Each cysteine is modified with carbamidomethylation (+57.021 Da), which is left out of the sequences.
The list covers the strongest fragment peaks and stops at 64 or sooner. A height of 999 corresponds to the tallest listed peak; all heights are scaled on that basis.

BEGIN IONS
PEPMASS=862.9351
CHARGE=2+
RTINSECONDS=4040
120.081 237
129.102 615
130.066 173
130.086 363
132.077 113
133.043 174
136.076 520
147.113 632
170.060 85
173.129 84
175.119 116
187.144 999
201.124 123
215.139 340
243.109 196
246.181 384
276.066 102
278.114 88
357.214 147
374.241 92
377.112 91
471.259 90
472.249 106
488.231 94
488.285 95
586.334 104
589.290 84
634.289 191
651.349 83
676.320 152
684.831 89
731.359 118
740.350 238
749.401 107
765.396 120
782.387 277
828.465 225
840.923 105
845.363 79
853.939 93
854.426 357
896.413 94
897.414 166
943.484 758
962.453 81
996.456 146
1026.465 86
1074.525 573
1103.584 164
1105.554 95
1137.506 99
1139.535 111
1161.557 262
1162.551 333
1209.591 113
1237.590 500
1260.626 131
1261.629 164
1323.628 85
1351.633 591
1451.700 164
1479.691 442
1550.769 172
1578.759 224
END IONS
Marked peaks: 147.113 = y1 +K, 246.181 = y2 +V, 374.241 = y3 +Q, 488.285 = y4 +N, 651.349 = y5 +Y, 782.387 = y6 +M, 897.414 = y7 +D, 1026.465 = y8 +E, 1139.535 = y9 +L, 215.139 = b2 +TL, 586.334 = b5 +SQR, 828.465 = b7 +LE, 943.484 = b8 +D, 472.249 = b8++, 1074.525 = b9 +M, 1237.590 = b10 +Y, 1351.633 = b11 +N, 676.320 = b11++, 1479.691 = b12 +Q, 740.350 = b12++, 1578.759 = b13 +V, 129.102 = y1-H2O, 130.086 = y1-NH3, 357.214 = y3-NH3, 471.259 = y4-NH3, 187.144 = a2, 1209.591 = a10, 1451.700 = a12, 1550.769 = a13, 853.939 = parent-H2O++, 854.426 = parent-NH3++, 173.129 = LS-CO internal, 201.124 = LS internal, 243.109 = NQ internal, 278.114 = YN internal, 136.076 = Imm-Y
Peptide: TLSQRLEDMYNQVK
Assignment confidence: very strong
Not ruled out: none found
Modifications: none; Molecular formula: C73H121N21O25S; Calculated monoisotopic mass: 1723.8563 Da; Error: -0.4 ppm; Protein: Apolipoprotein A-I (LOC127362115, A0A8P4GDQ8); Location: 65-78; Taxon: Dicentrarchus labrax; Neutral mass: 1723.856 Da; Peptide ends: one end was not made by the enzyme; Residues the ladder does not order: T1-L2, S3-R5

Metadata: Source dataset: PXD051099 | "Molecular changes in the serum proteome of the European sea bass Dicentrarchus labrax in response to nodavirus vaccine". The sample comes from Dicentrarchus labrax. The protease here was trypsin. Spectra from Orbitrap Exploris 480.